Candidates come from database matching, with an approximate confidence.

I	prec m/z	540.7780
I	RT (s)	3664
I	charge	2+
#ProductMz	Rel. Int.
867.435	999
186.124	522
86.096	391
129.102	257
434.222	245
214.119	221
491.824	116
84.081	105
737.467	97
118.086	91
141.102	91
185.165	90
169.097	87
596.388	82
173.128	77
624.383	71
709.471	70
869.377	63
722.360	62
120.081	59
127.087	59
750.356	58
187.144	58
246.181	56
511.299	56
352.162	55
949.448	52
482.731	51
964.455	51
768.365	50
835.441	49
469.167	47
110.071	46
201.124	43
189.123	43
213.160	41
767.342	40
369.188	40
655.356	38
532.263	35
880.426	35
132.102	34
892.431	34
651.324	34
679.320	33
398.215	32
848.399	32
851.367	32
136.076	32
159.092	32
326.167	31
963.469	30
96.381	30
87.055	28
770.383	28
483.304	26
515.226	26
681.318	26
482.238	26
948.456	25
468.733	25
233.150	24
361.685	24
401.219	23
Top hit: NVPDRYFAV (95%)
Modifications: none
Calculated mass: 1079.5400 Da
Explained intensity: 47%
Bonds covered: 5 of 8
Species: Homo sapiens
Measured neutral mass: 1079.541 Da
Residues the ladder does not order: N1-V2, R5-F7
Fragment assignments:
ion	m/z
a1	87.055
y1	118.086
Imm-F	120.081
Imm-Y	136.076
a2	186.124
y2	189.123
b2	214.119
int PDR	369.188
y7^2	434.222
b8^2	482.238
parent-17^2	532.263
y5	655.356
int PDRYF	679.320
int PDRYFA	750.356
y6	770.383
y7	867.435
b7	892.431
b8	963.469

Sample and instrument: The sample is from Homo sapiens. Experimental condition: run type: fraction series; strain: SK-N-MC expressing HLA-A*02:01; material: cells; health: Ewing sarcoma; treatment: interferon gamma; dose: 100 IU/mL; time: 24 h; extract: HLA class I peptides (bb7.2 immunoprecipitation); fraction: 1. No enzymatic digestion preceded the measurement of these peptides. The measurements used Orbitrap Fusion as the mass spectrometer and HCD for fragmentation.